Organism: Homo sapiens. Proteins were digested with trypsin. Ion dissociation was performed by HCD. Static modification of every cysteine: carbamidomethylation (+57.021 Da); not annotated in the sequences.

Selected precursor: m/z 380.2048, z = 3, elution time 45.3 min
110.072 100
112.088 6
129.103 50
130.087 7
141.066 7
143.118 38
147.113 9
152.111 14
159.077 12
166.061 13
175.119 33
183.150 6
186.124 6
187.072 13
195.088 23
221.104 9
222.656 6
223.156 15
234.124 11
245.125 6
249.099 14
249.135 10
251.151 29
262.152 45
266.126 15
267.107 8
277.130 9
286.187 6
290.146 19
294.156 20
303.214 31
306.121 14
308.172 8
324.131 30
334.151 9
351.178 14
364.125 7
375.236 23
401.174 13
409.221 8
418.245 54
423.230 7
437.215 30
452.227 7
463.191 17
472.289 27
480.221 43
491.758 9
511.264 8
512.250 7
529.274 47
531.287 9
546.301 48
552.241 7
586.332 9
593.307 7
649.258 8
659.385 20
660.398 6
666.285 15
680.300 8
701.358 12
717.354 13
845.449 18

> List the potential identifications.
[Carbamyl]-LHGELQDRK (secure, 99%)

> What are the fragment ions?
110.072 → Imm-H
112.088 → Imm-R-NH3
129.103 → a1+
130.087 → y1-NH3+
147.113 → y1+
152.111 → y2++
159.077 → int(GE-CO)
187.072 → int(GE)
195.088 → int(HG)
286.187 → y2-NH3+
294.156 → b2+
303.214 → y2+
306.121 → int(HGE-H2O)
324.131 → int(HGE)
351.178 → b3+
418.245 → y3+
423.230 → y7++
437.215 → int(HGEL)
452.227 → a4+
480.221 → b4+
491.758 → y8++
529.274 → y4-NH3+
546.301 → y4+
593.307 → b5+
659.385 → y5+
845.449 → y7+